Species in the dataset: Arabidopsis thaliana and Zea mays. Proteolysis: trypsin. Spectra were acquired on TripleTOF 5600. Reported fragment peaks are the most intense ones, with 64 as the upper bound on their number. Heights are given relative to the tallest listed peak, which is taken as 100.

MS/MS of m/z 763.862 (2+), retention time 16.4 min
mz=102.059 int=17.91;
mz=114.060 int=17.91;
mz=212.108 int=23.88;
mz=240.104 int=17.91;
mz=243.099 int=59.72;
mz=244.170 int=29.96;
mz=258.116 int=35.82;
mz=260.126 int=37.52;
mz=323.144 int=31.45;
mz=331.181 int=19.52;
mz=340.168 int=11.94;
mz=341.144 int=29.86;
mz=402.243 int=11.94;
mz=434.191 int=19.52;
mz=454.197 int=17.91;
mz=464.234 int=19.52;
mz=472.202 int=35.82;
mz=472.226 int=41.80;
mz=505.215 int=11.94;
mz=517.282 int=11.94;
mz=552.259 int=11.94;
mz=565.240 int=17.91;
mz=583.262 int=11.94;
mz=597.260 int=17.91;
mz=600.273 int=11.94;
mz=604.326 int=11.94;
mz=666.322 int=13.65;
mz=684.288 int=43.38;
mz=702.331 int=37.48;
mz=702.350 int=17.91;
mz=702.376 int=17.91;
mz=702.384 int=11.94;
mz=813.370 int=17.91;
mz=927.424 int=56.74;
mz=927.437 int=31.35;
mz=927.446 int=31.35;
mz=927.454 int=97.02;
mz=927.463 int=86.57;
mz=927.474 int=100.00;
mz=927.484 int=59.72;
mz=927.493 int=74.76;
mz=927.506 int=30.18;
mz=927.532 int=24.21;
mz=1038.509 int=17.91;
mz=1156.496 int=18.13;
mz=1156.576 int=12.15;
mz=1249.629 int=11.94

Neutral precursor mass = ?
1525.709 Da. Working: subtract the proton mass 1.00728 from the m/z, then multiply by 2.

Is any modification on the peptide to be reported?
Yes, namely acetylation on the N-terminus.

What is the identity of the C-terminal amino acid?
Lysine, i.e. K.

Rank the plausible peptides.
(ac)-AEQTQPQGEGGASPK (99%)

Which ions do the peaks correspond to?
y2 at 244.170; y4 at 402.243; y8 at 702.350; y10 at 927.454; y10^2+ at 464.234; y12 at 1156.576; b1 at 114.060; b2 at 243.099; b4 at 472.202; b5 at 600.273; y9-NH3 at 813.370; y11-NH3 at 1038.509; b4-H2O at 454.197; b5-NH3 at 583.262; imm. E at 102.059

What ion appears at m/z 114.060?
The ion observed at m/z 114.060 is b1. It represents the first residue (A), charge 1+.

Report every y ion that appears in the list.
y2, y4, y8, y10 and y12.

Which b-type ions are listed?
b1, b2, b4 and b5.